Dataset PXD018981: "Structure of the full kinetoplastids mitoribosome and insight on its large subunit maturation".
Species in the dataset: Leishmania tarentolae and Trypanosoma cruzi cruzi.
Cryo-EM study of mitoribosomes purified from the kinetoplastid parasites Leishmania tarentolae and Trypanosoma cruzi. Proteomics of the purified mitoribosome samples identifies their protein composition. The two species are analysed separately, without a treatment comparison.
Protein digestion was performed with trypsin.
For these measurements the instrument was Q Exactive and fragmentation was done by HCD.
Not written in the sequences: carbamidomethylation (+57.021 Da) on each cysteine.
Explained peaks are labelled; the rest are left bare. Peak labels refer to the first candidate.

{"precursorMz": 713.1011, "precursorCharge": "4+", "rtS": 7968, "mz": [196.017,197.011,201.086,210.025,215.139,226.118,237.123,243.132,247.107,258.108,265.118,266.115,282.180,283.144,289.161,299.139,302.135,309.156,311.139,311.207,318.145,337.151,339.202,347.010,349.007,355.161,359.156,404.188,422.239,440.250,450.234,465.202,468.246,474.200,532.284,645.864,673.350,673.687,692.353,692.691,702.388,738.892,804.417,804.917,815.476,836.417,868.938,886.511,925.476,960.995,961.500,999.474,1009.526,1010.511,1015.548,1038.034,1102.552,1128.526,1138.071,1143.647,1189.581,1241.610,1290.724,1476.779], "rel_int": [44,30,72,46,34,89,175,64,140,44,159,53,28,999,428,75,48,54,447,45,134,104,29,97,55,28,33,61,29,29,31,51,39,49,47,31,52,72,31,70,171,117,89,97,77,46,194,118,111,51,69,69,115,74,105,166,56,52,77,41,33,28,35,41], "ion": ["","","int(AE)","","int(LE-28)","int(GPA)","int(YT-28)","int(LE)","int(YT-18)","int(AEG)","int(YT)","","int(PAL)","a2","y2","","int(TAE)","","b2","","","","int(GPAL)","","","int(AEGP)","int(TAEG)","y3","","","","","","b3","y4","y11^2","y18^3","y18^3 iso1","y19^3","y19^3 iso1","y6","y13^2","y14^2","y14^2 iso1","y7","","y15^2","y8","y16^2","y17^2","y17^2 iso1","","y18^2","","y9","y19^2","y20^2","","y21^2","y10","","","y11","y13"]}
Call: FYYTAEGPALEMGEFKEALGLKDNR
ID confidence: 99%
Formula: C129H193N31O40S | Theoretical neutral mass: 2848.3742 Da | Matched intensity: 80% | Bond coverage: 20 of 24 | Source protein: Uncharacterized protein (LtaPh_1912651, A0A640KEC3) | Residues: 862-886 | Organism: Leishmania tarentolae | Observed mass: 2848.375 Da | Residues whose order the peaks leave open: F1-Y2, G13-E14, G20-L21, N24-R25
Probable co-eluting peptide: ALLEYANEFLDK, 2+, precursor 713.37. Ions: 836.417: y7 | 999.474: y8 | 1128.526: y9 | 1241.610: y10